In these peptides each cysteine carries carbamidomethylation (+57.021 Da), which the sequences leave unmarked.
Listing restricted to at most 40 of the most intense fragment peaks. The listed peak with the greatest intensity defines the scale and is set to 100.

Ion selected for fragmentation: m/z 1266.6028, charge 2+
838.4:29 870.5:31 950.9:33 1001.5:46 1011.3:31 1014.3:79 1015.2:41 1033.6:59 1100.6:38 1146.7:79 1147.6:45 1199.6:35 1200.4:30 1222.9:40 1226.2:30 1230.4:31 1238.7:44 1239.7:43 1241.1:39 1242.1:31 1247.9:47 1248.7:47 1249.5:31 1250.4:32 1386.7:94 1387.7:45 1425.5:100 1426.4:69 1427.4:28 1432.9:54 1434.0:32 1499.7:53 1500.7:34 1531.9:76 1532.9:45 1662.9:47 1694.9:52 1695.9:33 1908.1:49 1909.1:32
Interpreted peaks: 838.4 = y8; 1001.5 = y9 +Y; 1100.6 = y10 +V; 1386.7 = y13 +TGQ; 1499.7 = y14 +I; 1662.9 = y15 +Y; 870.5 = b9; 1033.6 = b10 +Y; 1146.7 = b11 +I; 1247.9 = b12 +T; 1432.9 = b14 +GQ; 1531.9 = b15 +V; 1694.9 = b16 +Y; 1908.1 = b18 +NV; 1147.6 = b11 isotope; 1387.7 = y13 isotope; 1434.0 = b14 isotope; 1500.7 = y14 isotope; 1532.9 = b15 isotope; 1695.9 = b16 isotope; 1909.1 = b18 isotope
Suggested sequence: FLALDPAAAYITGQVYNVDGGM[Oxidation]VM (0.75); alternatively FLALDPAAAYITGQVYNVDGGMVM[Oxidation] (0.15)
Localization is not certain.
Protein's organism: Chlamydomonas reinhardtii

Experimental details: Species: Chlamydomonas reinhardtii. Sample details: run type: fraction series; strain: UTEX 2337 (cell wall-less); material: whole cells; extract: nuclear extract (CelLytic PN kit); method: size exclusion fractionation (BioSep-SEC-s4000), Orbitrap Fusion; fraction: 34. Protease used: trypsin. The fragment scans are low resolution (about ±0.5 m/z).